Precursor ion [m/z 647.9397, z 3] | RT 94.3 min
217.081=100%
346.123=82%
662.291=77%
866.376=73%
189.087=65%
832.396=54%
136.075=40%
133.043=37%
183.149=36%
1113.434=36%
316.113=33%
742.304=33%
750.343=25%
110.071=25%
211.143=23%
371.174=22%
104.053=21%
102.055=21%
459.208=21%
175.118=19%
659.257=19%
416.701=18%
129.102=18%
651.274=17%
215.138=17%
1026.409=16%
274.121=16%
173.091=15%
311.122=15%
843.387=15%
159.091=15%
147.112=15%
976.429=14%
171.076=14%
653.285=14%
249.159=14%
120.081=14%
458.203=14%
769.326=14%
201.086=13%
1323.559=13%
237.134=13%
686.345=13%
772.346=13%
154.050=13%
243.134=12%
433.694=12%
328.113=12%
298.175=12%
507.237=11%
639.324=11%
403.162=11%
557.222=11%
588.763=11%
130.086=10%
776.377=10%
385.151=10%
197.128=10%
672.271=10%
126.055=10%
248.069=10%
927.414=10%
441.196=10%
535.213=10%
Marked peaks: 102.055: immonium E, 110.071: immonium H, 133.043: immonium C(cam), 136.075: immonium Y, 183.149: internal-PL-CO, 189.087: a2, 211.143: internal-PL, 215.138: internal-EL-CO, 217.081: b2, 243.134: internal-EL, 248.069: internal-SC(cam), 274.121: internal-LC(cam), 298.175: internal-PLS, 311.122: y2, 328.113: b3-H2O, 346.123: b3, 371.174: internal-LC(cam)P, 385.151: internal-ELC(cam)-H2O, 403.162: internal-ELC(cam), 433.694: y7^2+, 441.196: b4-H2O, 458.203: internal-C(cam)PLS, 459.208: b4, 535.213: y4, 557.222: y9^2+, 653.285: y11-H2O^2+, 662.291: y11^2+, 672.271: y5, 742.304: y12^2+, 769.326: y6, 866.376: y7, 1026.409: y8, 1113.434: y9, 1323.559: y11
Best match: SEELC(cam)PLSC(cam)PPHSHYE (confidence 0.99)
Formula: C82H120N22O29S2
Calculated monoisotopic mass: 1940.8033 Da
Mass error: -3.1 ppm
Matched intensity: 65%
Cleavages seen: 11 of 15
Neutral mass: 1940.797 Da
Order not shown by the fragments: S1-E2, P6-L7, S13-H14, Y15-E16

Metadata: The sample was obtained from Homo sapiens. Sample details: material: colorectal tissue, microdissected cells (FFPE); clinical group: normal mucosa. Method used for fragmentation: HCD.